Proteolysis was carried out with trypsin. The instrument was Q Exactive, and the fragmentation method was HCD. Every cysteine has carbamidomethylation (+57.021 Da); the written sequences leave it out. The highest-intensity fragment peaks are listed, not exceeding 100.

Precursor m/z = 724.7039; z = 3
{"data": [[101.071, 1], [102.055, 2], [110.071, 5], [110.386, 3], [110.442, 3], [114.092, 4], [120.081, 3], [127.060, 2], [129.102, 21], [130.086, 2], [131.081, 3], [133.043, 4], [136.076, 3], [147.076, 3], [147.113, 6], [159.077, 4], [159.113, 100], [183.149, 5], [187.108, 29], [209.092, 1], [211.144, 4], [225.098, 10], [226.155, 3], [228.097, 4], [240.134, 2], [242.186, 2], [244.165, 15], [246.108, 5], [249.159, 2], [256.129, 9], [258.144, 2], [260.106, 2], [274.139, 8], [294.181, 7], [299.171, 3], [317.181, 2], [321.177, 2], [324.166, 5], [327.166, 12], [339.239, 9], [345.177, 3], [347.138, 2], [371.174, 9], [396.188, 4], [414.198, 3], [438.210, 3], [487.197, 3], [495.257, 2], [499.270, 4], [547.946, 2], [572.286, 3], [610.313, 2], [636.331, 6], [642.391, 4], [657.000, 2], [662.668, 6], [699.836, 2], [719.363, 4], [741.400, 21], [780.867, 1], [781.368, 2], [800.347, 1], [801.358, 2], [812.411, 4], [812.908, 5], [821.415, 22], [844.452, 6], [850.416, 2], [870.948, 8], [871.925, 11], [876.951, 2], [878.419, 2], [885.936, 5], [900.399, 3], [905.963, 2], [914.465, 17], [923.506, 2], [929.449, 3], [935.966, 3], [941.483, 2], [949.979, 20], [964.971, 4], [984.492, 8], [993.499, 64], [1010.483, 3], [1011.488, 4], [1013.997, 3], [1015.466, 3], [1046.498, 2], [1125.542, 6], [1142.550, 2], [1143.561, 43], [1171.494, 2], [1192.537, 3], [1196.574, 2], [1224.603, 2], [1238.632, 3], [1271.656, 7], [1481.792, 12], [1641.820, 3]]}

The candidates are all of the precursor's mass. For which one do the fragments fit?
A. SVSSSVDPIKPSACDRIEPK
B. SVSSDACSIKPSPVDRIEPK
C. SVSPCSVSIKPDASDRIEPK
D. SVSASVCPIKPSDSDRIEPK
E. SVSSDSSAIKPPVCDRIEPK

Candidate D.

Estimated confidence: 99%
Fragment assignments:
159.11,a2
993.50,y18++
1143.56,y10
187.11,b2
821.42,y14++
741.40,y13++
129.10,y1-H2O
949.98,y17++
914.47,y16++
244.17,y2
1481.79,y13
327.17,b4-H2O
339.24,PIK internal
371.17,CPI internal
256.13,b3-H2O
984.49,y18-H2O++
870.95,y15++
274.14,b3
1271.66,y11
844.45,y7
147.11,y1
662.67,y18+++
636.33,y11++
1125.54,y10-H2O
812.91,y14-NH3++
246.11,SAS internal
183.15,PI-CO internal
159.08,SA internal
133.04,immonium C(cam)
499.27,CPIK internal
642.39,y5
812.41,y14-H2O++
211.14,PI internal
228.10,SAS-H2O internal
964.97,b18++
345.18,b4
572.29,y10++
414.20,b5-H2O
131.08,SA-CO internal
1641.82,y14
226.16,y2-H2O
258.14,VSA internal
347.14,SVC internal
240.13,VSA-H2O internal
699.84,b14-NH3++
130.09,y1-NH3
260.11,VC internal
242.19,IK internal
317.18,a4
102.06,immonium E